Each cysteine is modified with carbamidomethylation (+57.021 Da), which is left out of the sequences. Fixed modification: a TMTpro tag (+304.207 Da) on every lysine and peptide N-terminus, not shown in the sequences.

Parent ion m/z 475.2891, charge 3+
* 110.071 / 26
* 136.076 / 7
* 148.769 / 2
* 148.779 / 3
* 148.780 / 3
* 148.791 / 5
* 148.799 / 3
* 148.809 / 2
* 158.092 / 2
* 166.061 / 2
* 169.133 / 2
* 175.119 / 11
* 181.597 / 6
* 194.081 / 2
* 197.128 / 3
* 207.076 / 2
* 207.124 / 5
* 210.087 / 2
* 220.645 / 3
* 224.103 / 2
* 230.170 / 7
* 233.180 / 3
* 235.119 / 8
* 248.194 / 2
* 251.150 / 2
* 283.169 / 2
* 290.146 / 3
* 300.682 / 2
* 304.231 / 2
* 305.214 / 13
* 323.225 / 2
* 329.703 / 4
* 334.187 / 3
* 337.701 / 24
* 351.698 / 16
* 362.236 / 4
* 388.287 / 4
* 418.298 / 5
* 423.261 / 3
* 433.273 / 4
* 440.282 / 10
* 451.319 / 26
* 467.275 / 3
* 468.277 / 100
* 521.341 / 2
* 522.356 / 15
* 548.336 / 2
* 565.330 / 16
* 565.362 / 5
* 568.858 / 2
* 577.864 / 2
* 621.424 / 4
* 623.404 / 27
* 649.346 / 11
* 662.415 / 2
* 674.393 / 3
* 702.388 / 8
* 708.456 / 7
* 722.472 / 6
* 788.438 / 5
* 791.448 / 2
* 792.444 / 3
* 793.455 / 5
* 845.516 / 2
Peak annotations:
- Imm-H, 110.07
- Imm-Y, 136.08
- int(PH-CO), 207.12
- int(PH), 235.12
- tag ion, 305.21
- int(PHV), 334.19
- b3++, 351.70
- a1, 440.28
- y1, 451.32
- b1, 468.28
- y2, 522.36
- b2, 565.33
- y3, 623.40
- a3, 674.39
- b3, 702.39
- y4, 722.47
Sequences that fit:
1. YPHVTAK, probability 99%
Elemental formula: C54[13C]14H108N12[15N]4O16
Monoisotopic mass: 1422.8480 Da
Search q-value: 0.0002

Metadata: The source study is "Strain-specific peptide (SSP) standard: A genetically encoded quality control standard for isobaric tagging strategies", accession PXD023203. Species: Mus musculus. Peptides were produced with trypsin as the protease. How were the spectra acquired? On Orbitrap Eclipse, using HCD.